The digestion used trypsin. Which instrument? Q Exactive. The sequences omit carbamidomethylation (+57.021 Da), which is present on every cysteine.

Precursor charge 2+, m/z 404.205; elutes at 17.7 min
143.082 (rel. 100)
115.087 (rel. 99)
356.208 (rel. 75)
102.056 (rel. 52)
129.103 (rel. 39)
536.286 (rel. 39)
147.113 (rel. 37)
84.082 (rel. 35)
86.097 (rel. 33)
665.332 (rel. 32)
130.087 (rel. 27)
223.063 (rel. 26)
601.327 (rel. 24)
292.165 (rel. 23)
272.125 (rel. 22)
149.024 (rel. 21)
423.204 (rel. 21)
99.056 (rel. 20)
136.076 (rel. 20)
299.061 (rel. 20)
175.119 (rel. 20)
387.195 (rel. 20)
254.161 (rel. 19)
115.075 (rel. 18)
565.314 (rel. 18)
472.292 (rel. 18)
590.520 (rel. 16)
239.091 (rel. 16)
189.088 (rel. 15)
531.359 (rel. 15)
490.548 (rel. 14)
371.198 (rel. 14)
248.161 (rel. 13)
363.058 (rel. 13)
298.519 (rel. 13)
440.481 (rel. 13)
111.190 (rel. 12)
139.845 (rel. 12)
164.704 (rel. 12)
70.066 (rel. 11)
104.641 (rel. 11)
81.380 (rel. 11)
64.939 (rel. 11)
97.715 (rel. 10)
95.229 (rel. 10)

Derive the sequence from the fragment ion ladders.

The precursor m/z of 404.205 at charge 2+ translates to a neutral mass of 806.395 Da.

Take water plus a proton (19.018) as the start and read the y series from the C-terminus:
y1 175.119: +156.101 = R
y3 423.204: +248.085 = a gap that could be M(+15.99) + T
y4 536.286: +113.082 = L/I
y5 665.332: +129.046 = E
Spacing between the final y ion and MH+: 142.07 = tentatively A + A

Here is the b series, read from the N-terminus and starting from a proton (1.007):
b2 143.082: +142.075 = tentatively A + A
b3 272.125: +129.043 = E

So far the sequence reads <gap 142.075>EL<gap 248.085>R, with masses in place of the unread parts. Read L as L or I.

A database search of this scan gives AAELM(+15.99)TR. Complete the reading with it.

- AA: calculated 142.074, observed 142.075
- M(+15.99)T: calculated 248.083, observed 248.085
Peptide mass: 806.396 Da (calculated).

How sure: high
Peaks accounted for:
- 86.097: immonium L/I
- 102.056: immonium E
- 115.087: a2
- 143.082: b2
- 175.119: y1
- 272.125: b3
- 423.204: y3
- 472.292: y4-64
- 536.286: y4
- 665.332: y5